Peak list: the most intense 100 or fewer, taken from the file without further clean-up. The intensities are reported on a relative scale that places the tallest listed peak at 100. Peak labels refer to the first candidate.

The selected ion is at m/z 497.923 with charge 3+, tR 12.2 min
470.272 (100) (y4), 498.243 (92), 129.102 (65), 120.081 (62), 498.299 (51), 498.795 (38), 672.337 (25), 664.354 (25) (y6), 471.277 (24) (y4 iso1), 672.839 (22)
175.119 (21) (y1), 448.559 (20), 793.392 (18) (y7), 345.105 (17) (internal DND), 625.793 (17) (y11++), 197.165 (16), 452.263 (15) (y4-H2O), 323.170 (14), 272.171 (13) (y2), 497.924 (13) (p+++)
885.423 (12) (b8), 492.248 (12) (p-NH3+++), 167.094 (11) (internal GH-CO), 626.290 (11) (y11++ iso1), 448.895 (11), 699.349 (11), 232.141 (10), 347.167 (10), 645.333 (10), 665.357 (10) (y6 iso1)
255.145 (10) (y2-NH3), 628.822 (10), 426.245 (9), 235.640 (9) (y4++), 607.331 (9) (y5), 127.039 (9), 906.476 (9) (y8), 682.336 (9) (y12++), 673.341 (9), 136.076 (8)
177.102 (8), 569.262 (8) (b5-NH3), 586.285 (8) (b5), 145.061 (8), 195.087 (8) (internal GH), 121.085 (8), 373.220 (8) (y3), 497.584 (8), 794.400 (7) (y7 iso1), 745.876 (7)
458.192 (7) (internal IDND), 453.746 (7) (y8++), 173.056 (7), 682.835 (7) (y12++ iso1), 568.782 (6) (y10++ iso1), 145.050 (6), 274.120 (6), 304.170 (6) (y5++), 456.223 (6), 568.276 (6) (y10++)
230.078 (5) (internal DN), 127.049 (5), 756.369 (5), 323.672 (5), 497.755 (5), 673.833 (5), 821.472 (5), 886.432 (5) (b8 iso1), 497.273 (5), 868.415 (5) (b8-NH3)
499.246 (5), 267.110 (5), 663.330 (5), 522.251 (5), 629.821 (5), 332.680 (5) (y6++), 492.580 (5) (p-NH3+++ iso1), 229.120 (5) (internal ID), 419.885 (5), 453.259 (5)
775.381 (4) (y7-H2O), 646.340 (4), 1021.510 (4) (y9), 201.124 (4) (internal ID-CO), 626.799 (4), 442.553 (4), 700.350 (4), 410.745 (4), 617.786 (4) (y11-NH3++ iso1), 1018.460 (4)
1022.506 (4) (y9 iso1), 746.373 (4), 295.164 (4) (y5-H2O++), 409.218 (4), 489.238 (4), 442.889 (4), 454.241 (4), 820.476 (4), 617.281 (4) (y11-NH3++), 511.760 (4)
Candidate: KIDNDLEGHPTPR
Reliability: confident
PTMs: none
Explained intensity: 42%
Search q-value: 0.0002

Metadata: Enzyme used for proteolysis: trypsin. Instrument used: Q Exactive HF.